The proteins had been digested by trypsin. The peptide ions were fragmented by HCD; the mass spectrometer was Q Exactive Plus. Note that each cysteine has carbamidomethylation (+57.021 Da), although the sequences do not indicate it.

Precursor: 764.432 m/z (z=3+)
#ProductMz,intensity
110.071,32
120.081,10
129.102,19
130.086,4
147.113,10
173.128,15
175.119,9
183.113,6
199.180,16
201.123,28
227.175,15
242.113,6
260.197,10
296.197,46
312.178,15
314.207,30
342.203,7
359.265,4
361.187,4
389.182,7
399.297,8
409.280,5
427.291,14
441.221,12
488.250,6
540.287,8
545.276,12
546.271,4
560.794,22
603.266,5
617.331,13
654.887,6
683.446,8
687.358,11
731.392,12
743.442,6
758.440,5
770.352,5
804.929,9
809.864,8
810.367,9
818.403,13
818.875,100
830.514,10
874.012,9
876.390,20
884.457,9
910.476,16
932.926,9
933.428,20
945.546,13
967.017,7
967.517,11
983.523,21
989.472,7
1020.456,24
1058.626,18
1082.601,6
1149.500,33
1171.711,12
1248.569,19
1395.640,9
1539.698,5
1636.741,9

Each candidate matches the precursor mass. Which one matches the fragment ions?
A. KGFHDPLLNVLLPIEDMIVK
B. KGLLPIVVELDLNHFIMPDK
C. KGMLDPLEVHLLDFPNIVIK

C fits best.

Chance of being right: 99%
Fragment annotation: {"147.113": "y1", "260.197": "y2", "359.265": "y3", "683.446": "y6", "830.514": "y7", "945.546": "y8", "1058.626": "y9", "1171.711": "y10", "654.887": "y11++", "874.012": "y15++", "545.276": "b5", "884.457": "b8", "983.523": "b9", "560.794": "b10++", "617.331": "b11++", "731.392": "b13++", "804.929": "b14++", "910.476": "b16++", "967.017": "b17++", "129.102": "y1-H2O", "130.086": "y1-NH3", "342.203": "LEV internal", "110.071": "immonium H", "120.081": "immonium F", "967.517": "b17++ iso1"}